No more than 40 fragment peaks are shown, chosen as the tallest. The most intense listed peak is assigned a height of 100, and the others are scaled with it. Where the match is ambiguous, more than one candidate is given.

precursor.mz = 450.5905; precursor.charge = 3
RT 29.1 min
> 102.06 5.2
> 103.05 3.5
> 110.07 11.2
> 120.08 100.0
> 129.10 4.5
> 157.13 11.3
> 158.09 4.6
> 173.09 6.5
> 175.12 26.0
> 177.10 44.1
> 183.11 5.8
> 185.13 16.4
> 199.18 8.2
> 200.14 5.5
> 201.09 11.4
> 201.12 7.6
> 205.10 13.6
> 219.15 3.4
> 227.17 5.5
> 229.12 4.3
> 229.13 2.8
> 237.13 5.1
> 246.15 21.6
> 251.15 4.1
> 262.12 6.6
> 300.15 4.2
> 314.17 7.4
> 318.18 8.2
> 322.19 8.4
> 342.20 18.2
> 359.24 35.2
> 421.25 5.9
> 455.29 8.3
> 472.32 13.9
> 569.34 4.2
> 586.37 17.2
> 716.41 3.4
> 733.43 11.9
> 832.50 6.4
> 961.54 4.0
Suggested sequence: GFLAEVFNILAR
Certainty: near certain, 99%
Elemental formula: C64H100N16O16; Monoisotopic mass: 1348.7503 Da; Precursor error: -0.5 ppm; Backbone bonds with an ion: 10 of 11; Neutral mass: 1348.750 Da; Residues the ladder does not order: G1-F2
Assigned peaks:
  102.06 Imm-E
  120.08 Imm-F
  157.13 int LA-CO
  158.09 y1-NH3
  173.09 int AE-CO
  175.12 y1
  177.10 a2
  185.13 int LA
  199.18 int IL-CO
  201.09 int AE
  201.12 int EV-CO
  205.10 b2
  227.17 int IL
  229.12 int EV
  229.13 y2-NH3
  246.15 y2
  262.12 int FN
  300.15 int AEV
  314.17 int LAE
  318.18 b3
  359.24 y3
  472.32 y4
  569.34 y5-NH3
  586.37 y5
  716.41 y6-NH3
  733.43 y6
  832.50 y7
  961.54 y8

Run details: Enzymatic digestion was performed using trypsin. MS2 spectra: HCD, acquired on Q Exactive HF.